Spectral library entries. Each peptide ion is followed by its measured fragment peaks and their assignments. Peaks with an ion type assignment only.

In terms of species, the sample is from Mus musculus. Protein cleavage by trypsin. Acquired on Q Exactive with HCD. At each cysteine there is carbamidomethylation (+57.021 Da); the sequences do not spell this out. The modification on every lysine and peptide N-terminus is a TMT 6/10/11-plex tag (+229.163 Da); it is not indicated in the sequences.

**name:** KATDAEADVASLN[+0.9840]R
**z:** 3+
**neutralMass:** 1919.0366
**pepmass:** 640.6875
(112.087, 5%) "immonium R-NH3" / (158.093, 9%) "y1-NH3" / (175.119, 73%) "y1" / (230.170, 50%) "tag ion" / (273.119, 7%) "y2-NH3" /
(294.218, 13%) "b1++" / (329.737, 9%) "b2++" / (380.260, 9%) "b3++" / (437.774, 100%) "b4++" / (473.293, 12%) "b5++" /
(537.814, 25%) "b6++" / (561.298, 10%) "y5" / (573.332, 9%) "b7++" / (630.846, 88%) "b8++" / (660.368, 39%) "y6" /
(680.379, 11%) "b9++" / (715.898, 7%) "b10++" / (716.405, 8%) "b10++ 13C" / (775.398, 5%) "y7" / (846.434, 10%) "y8" /
(874.541, 5%) "b4" / (975.471, 4%) "y9" / (1046.512, 15%) "y10"
Reliability: almost certain, 99%

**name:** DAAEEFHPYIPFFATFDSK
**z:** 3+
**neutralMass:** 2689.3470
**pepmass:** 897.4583
(102.055, 2%) "immonium E" / (110.072, 100%) "immonium H" / (120.081, 25%) "immonium F" / (136.076, 6%) "immonium Y" / (217.134, 14%) "int. PF-CO" /
(230.170, 20%) "tag ion" / (233.129, 46%) "int. PY-CO" / (235.119, 10%) "int. HP" / (245.129, 15%) "int. PF" / (257.140, 3%) "int. FH-CO" /
(261.124, 32%) "int. PY" / (285.135, 4%) "int. FH" / (345.198, 13%) "b1" / (374.207, 2%) "int. PYI" / (376.276, 10%) "y1" /
(388.239, 3%) "a2" / (392.197, 6%) "int. PFF" / (398.182, 3%) "int. HPY" / (416.235, 10%) "b2" / (445.297, 2%) "y2-H2O" /
(459.277, 3%) "a3" / (463.308, 53%) "y2" / (487.272, 14%) "b3" / (506.241, 2%) "b7-H2O++" / (506.742, 2%) "b7-H2O++ 13C" /
(515.246, 38%) "b7++" / (563.773, 9%) "b8++" / (564.275, 10%) "b8++ 13C" / (578.335, 11%) "y3" / (588.319, 4%) "a4" /
(616.314, 25%) "b4" / (645.304, 8%) "b9++" / (645.806, 9%) "b9++ 13C" / (701.846, 3%) "b10++" / (702.347, 3%) "b10++ 13C" /
(717.363, 9%) "a5" / (725.404, 9%) "y4" / (727.347, 3%) "b5-H2O" / (745.357, 68%) "b5" / (826.450, 11%) "y5" /
(864.430, 13%) "a6" / (874.420, 2%) "b6-H2O" / (892.425, 68%) "b6" / (1001.489, 8%) "a7" / (1029.484, 13%) "b7" /
(1044.558, 5%) "y7" / (1191.629, 2%) "y8" / (1288.677, 12%) "y9"
Reliability: almost certain, 99%